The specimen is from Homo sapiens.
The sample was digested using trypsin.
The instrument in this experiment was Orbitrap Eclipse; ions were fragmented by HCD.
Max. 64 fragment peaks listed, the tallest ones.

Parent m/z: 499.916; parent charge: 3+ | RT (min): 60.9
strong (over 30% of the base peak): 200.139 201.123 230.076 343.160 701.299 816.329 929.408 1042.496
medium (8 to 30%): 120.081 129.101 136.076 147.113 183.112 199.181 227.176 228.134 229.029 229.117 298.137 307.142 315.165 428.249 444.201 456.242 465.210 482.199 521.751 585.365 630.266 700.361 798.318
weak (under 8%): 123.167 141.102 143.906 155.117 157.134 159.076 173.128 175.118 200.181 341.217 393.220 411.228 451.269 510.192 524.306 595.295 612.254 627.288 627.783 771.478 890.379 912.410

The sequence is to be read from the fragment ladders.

Precursor record: m/z 499.916 | charge 3+ | neutral mass 1496.726 Da.

Stepping through the y ions from the C-terminus, beginning from water plus a proton (19.018):
y1 147.113: +128.095 = K
y2 307.142: +160.029 = C(+57.02)
y3 444.201: +137.059 = H
y? 630.266: +186.065 = maybe W, or A + D, or E + G; order not shown
y? 701.299: +71.033 = A
y? 816.329: +115.030 = D
y? 929.408: +113.079 = L/I
y? 1042.496: +113.088 = L/I
Difference between MH+ and the last y ion: 455.24 = an open gap

b ladder as read from the N-terminus, with a proton (1.007) as the base:
b2 229.117: +228.110 = maybe D + L/I, or E + V, or M + P; order not shown
b3 343.160: +114.043 = N
b4 456.242: +113.082 = L/I

Sequence with mass gaps: [228.110]NLLLDA[186.065]HC[Carbamidomethyl]K. L is written for L/I.

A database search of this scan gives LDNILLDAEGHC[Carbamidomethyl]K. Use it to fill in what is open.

Gap 228.110 -> LD (228.111)
Gap 186.065 -> EG (186.064)
Total: 1496.729 Da calculated, 1496.726 Da from the precursor.

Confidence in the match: 0.99
Fragment ions:
m/z 129.10: y1-H2O
m/z 147.11: y1
m/z 199.18: internal IL-CO
m/z 200.14: internal NI-CO
m/z 201.12: a2
m/z 227.18: internal IL
m/z 228.13: internal NI
m/z 229.12: b2
m/z 230.08: internal DN
m/z 307.14: y2
m/z 315.17: a3
m/z 341.22: internal NIL
m/z 343.16: b3
m/z 428.25: a4
m/z 444.20: y3
m/z 456.24: b4
m/z 465.21: y8(2+)
m/z 521.75: y9(2+)
m/z 612.25: y5-H2O
m/z 630.27: y5
m/z 701.30: y6
m/z 798.32: y7-H2O
m/z 816.33: y7
m/z 929.41: y8
m/z 1042.50: y9